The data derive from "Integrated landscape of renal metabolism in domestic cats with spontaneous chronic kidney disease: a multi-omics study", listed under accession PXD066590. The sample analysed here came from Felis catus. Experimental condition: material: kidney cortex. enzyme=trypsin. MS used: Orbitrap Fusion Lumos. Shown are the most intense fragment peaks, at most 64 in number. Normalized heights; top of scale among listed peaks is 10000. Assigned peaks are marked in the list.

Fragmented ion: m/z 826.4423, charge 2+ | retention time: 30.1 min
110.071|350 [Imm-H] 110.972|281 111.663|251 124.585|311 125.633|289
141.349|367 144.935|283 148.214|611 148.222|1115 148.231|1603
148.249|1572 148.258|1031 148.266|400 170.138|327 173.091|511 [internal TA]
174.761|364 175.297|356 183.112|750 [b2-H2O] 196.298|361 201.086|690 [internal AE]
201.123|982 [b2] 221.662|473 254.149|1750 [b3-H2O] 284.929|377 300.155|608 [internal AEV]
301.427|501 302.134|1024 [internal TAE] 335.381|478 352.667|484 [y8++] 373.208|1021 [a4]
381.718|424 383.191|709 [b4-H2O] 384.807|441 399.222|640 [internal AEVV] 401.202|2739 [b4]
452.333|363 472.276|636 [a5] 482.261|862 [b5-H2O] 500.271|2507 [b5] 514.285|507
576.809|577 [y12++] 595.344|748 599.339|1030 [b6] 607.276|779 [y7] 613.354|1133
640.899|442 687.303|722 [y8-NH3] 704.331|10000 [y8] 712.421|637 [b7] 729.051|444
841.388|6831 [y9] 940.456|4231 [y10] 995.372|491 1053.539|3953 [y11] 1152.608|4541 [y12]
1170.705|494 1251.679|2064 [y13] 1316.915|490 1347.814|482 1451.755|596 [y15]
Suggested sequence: VTAEVVLVHPGGGSSSR
Certainty: 0.99
Next best: n/a
PTMs: none
Monoisotopic mass: 1650.8689 Da
Precursor mass error: +0.7 ppm
Explained intensity: 75%
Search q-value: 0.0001
Protein match: Dolichyl-diphosphooligosaccharide--protein glycosyltransferase subunit 1 (RPN1, A0ABI7X044)
Residues: 49-65
Organism: Felis catus
Stretches of unproven order: V1-T2, A3-E4, G11-R17